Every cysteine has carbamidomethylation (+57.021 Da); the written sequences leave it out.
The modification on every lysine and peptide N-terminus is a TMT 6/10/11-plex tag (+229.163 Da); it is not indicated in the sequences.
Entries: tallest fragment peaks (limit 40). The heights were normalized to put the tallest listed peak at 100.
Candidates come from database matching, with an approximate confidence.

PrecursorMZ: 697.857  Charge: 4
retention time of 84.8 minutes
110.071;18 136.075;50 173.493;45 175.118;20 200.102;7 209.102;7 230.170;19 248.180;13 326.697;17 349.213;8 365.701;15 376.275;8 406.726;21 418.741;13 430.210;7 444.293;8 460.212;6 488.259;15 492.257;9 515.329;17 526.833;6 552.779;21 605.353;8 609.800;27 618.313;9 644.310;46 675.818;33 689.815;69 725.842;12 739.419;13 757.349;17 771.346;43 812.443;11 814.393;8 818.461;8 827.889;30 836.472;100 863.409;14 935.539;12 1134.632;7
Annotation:
m/z 175.118: y1
m/z 444.293: y4
m/z 515.329: y5
m/z 326.697: y6(2+)
m/z 739.419: y7
m/z 836.472: y8
m/z 418.741: y8(2+)
m/z 935.539: y9
m/z 1134.632: y11
m/z 349.213: b4(2+)
m/z 812.443: b5
m/z 406.726: b5(2+)
m/z 488.259: b6(2+)
m/z 552.779: b7(2+)
m/z 609.800: b8(2+)
m/z 689.815: b9(2+)
m/z 771.346: b10(2+)
m/z 827.889: b11(2+)
m/z 863.409: b12(2+)
m/z 818.461: y8-H2O
m/z 200.102: int(AQ)
m/z 209.102: int(HA)
m/z 492.257: int(PSHAV)
m/z 110.071: imm. H
m/z 136.075: imm. Y
m/z 230.170: intact tag
Candidate peptides:
  RPVDDYENCYLAQVPSHAVVAR: 99%
Mods: only the fixed ones; Elemental formula: C119[13C]4H191N34[15N]O37S; Theoretical neutral mass: 2787.3965 Da; Bonds covered: 16 of 21; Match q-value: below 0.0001; Order taken from the database: R1-D4, V19-A21

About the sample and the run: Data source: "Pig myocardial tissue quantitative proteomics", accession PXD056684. Derived from Sus scrofa domesticus. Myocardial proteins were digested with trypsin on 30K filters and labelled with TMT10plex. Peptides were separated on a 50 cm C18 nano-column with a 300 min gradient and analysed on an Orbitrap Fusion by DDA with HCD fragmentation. The sample: strain: Large White; material: myocardial tissue. Enzymatic digestion was performed using trypsin. Acquisition details: instrument Orbitrap Fusion, fragmentation HCD.